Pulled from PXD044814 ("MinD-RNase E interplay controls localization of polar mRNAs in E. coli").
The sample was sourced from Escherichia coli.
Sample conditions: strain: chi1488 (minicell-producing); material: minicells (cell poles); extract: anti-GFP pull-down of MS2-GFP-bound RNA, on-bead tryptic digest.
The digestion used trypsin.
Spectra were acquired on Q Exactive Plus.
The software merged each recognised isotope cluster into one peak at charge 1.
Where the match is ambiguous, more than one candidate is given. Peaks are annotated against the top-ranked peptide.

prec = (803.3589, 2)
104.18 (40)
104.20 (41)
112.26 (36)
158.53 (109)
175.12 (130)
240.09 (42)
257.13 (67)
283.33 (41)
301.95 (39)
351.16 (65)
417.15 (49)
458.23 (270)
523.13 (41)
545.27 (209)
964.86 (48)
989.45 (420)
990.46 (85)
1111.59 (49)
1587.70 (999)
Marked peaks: y1 (175.12), y4 (458.23), y5 (545.27), y9 (989.45), b2 (257.13), b3 (417.15), b2-NH3 (240.09)
ID: QQC[Carbamidomethyl]SIGC[Carbamidomethyl]NISPGER
P(correct): 90%
Mods: carbamidomethylation on C3 and carbamidomethylation on C7 | Precursor error: -0.2 ppm | Explained intensity: 43% | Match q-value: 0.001 | Protein match: NADH-quinone oxidoreductase subunit G (nuoG, Q8XCX2) | Protein positions: 229-242 | Species: Escherichia coli | Precursor neutral mass: 1604.703 Da | Cleavage: one end was not made by the enzyme | Order taken from the database: S4-I5, G6-I9, P11-E13